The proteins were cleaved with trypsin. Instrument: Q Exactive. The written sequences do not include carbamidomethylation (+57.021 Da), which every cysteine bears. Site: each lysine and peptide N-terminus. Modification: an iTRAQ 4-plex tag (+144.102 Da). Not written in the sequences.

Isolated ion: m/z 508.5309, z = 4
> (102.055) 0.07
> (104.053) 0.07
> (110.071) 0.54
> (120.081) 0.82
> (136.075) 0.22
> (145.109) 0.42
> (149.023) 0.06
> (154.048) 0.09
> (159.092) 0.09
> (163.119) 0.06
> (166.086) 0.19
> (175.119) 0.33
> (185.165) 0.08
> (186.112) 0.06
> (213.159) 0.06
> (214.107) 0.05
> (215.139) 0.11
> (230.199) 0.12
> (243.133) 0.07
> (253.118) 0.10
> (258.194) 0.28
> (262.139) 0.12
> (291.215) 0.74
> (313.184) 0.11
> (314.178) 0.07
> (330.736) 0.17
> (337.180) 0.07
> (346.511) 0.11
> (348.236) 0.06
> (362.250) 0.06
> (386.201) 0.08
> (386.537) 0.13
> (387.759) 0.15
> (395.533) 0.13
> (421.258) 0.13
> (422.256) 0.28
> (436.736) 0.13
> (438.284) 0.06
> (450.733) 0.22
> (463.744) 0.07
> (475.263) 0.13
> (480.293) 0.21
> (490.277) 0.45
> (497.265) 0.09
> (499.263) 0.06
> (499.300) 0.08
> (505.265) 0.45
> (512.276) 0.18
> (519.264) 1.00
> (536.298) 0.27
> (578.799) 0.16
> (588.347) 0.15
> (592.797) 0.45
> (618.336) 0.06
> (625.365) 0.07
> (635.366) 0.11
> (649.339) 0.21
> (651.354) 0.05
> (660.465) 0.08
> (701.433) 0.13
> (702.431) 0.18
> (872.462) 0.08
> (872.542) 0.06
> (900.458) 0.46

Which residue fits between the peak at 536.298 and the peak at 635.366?
With a residue mass of 99.068, valine (V) matches the gap of 99.068.

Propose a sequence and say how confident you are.
FREWHHFLVVNMK [99%]

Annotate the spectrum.
m/z 291.215: y1
m/z 422.256: y2
m/z 536.298: y3
m/z 635.366: y4
m/z 900.458: b5
m/z 450.733: b5 2+
m/z 519.264: b6 2+
m/z 346.511: b6 3+
m/z 592.797: b7 2+
m/z 395.533: b7 3+
m/z 649.339: b8 2+
m/z 618.336: y4-NH3
m/z 872.462: a5
m/z 185.165: internal-LV-CO
m/z 213.159: internal-LV
m/z 102.055: Imm-E
m/z 104.053: Imm-M
m/z 110.071: Imm-H
m/z 120.081: Imm-F
m/z 159.092: Imm-W
m/z 145.109: intact tag

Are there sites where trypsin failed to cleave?
Yes, 1: after R2.

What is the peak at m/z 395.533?
m/z: 395.533 | Ion: b7 3+ | Description: the first 7 residues (FREWHHF), charge 3+